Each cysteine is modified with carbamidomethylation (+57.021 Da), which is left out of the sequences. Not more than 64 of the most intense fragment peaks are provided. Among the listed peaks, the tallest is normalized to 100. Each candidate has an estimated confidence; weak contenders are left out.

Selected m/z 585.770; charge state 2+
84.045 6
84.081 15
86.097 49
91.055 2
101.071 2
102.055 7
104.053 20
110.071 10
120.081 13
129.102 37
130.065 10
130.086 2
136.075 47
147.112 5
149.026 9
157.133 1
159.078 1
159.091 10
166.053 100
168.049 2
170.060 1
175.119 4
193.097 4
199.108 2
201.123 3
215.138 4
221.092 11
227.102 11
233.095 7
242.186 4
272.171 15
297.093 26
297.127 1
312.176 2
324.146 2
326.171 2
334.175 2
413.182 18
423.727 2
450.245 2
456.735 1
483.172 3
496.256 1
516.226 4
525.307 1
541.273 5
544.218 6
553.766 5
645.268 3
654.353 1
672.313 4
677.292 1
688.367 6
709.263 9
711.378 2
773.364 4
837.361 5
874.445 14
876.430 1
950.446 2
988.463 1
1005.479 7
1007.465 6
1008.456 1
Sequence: YGIKPEWMM(+15.99)
Estimated confidence: firm
Other candidates: none close
Modifications: oxidation on M9
Chemical formula: C54H79N11O14S2
Calculated monoisotopic mass: 1169.5249 Da
Explained intensity: 73%
Order not shown by the fragments: P5-E6
Ions assigned: y1 166.05, y2 297.09, y3 483.17, y5 709.26, y6 837.36, y7 950.45, y8 1007.47, b2 221.09, b3 334.18, b6 688.37, b7 874.45, b8 1005.48, y2-CH4SO 233.10, y5-CH4SO 645.27, y6-CH4SO 773.36, b8-NH3 988.46, a2 193.10, precursor-CH4SO²⁺ 553.77, int(PE-CO) 199.11, int(PE) 227.10, int(IK) 242.19, int(PEW) 413.18, int(KPEW) 541.27, int(PEWM) 544.22, imm(E-H2O) 84.05, imm(K-NH3) 84.08, imm(L/I) 86.10, imm(E) 102.06, imm(M) 104.05, imm(Y) 136.08, imm(W) 159.09

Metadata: Material from Homo sapiens was analysed. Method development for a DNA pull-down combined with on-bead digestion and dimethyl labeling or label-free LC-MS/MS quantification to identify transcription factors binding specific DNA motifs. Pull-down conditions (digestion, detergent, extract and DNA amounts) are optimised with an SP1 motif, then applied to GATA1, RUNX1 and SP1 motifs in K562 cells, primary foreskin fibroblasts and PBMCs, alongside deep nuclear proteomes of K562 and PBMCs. The sample: strain: K562; treatment: none (nuclear proteome); extract: nuclear extract, FASP digest; method: label-free, SAX fractionation; fraction: SAX pH 4. The technique used to fragment the peptides was HCD.